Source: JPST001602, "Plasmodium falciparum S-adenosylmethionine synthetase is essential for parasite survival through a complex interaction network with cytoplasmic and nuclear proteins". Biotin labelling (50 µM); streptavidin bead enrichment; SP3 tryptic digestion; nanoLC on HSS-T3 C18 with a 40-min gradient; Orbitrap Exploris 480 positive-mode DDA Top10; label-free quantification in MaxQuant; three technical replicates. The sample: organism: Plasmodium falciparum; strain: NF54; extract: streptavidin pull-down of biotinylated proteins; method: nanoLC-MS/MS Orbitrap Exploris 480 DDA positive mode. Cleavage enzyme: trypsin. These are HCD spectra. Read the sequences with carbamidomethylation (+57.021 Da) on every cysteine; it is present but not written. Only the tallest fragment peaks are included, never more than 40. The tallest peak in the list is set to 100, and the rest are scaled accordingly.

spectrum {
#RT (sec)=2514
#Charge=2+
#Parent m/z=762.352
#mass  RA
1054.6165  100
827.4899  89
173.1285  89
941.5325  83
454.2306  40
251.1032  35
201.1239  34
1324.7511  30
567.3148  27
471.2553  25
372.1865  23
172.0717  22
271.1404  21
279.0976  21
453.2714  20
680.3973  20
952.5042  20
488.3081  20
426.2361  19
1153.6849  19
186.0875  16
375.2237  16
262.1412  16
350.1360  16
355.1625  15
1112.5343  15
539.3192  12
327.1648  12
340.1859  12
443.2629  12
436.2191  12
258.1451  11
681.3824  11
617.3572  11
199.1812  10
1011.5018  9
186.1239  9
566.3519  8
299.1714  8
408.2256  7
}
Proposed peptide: DYAYFIMDNLMK (0.90)
PTMs: none; Molecular formula: C70H102N14O20S2; Explained intensity: 8%; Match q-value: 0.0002
Annotation: 251.1032: a(2); 279.0976: b(2); 350.1360: b(3); 1011.5018: y(8)
Probably mixed in: SLGNVINPLEIIDK, charge 2, m/z 762.94; its peaks: 201.1239: b(2); 258.1451: b(3); 262.1412: y(2); 372.1865: b(4); 375.2237: y(3); 471.2553: b(5); 488.3081: y(4); 827.4899: y(7); 941.5325: y(8); 1054.6165: y(9); 1153.6849: y(10); 1324.7511: y(12)